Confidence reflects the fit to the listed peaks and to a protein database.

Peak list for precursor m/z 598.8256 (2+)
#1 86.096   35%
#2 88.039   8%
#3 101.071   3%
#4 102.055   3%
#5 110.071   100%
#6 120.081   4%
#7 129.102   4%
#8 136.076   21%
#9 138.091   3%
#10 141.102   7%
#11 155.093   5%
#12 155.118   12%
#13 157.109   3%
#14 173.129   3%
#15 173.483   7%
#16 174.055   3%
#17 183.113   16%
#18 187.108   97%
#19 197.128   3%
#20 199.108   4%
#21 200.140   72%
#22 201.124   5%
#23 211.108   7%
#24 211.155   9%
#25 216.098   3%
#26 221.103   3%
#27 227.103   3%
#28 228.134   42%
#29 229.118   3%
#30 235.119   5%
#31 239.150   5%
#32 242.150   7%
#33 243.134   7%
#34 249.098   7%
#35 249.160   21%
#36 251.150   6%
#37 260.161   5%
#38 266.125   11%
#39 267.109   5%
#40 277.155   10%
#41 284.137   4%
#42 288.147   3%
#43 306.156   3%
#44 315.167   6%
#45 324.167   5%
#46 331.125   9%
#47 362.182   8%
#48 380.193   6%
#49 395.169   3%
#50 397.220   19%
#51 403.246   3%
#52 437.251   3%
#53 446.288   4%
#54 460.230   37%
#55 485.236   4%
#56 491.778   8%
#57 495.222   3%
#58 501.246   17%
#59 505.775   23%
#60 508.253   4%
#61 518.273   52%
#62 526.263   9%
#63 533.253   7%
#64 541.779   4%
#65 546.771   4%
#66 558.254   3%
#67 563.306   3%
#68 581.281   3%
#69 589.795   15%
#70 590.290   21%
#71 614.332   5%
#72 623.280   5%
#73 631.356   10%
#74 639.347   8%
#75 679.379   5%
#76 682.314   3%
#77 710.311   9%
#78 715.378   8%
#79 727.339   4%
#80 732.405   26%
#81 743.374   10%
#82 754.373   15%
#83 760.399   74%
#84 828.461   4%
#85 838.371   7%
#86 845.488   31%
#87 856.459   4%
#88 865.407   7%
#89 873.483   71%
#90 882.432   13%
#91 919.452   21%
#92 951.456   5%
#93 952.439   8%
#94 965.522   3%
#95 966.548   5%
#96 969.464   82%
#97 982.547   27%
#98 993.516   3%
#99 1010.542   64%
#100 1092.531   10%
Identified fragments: 187.108 (y2), 324.167 (y3), 437.251 (y4), 679.379 (y6), 403.246 (b3), 518.273 (b4), 631.356 (b5), 760.399 (b6), 873.483 (b7), 1010.542 (b8), 505.775 (b8++), 306.156 (y3-H2O), 239.150 (b2-NH3), 501.246 (b4-NH3), 614.332 (b5-NH3), 743.374 (b6-NH3), 856.459 (b7-NH3), 993.516 (b8-NH3), 732.405 (a6), 845.488 (a7), 982.547 (a8), 201.124 (internal DL-CO), 229.118 (internal DL), 235.119 (internal HP), 243.134 (internal LE), 251.150 (internal LH), 362.182 (internal ELH-H2O), 380.193 (internal ELH), 86.096 (immonium L/I), 88.039 (immonium D), 102.055 (immonium E), 110.071 (immonium H), 120.081 (immonium F)
Match: RVFDLELHPA
ID confidence: confident, 99%
Close rivals: n/a
Modified residues: none; Elemental formula: C55H85N15O15; Theoretical neutral mass: 1195.6350 Da; Precursor mass error: +1.4 ppm; Explained intensity: 51%; Backbone bonds with an ion: 6 of 9; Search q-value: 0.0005; Observed mass: 1195.637 Da; Order not shown by the fragments: R1-F3, P9-A10
Probably mixed in: NLSQDLEHQL (2+, m/z 598.80): 228.134 (b2), 260.161 (y2), 315.167 (b3), 397.220 (y3), 526.263 (y4), 558.254 (b5), 639.347 (y5), 754.373 (y6), 882.432 (y7), 969.464 (y8)

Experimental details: The sample is from Homo sapiens. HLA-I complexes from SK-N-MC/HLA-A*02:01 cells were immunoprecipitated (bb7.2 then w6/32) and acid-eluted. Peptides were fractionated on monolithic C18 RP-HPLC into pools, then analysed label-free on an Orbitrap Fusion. The sample: run type: fraction series; strain: SK-N-MC expressing HLA-A*02:01; material: cells; health: Ewing sarcoma; treatment: interferon gamma; dose: 100 IU/mL; time: 24 h; extract: HLA class I peptides (bb7.2 immunoprecipitation); fraction: 2. Sample preparation did not include digestion with a protease. Peptides were fragmented with HCD and the spectra were recorded on Orbitrap Fusion.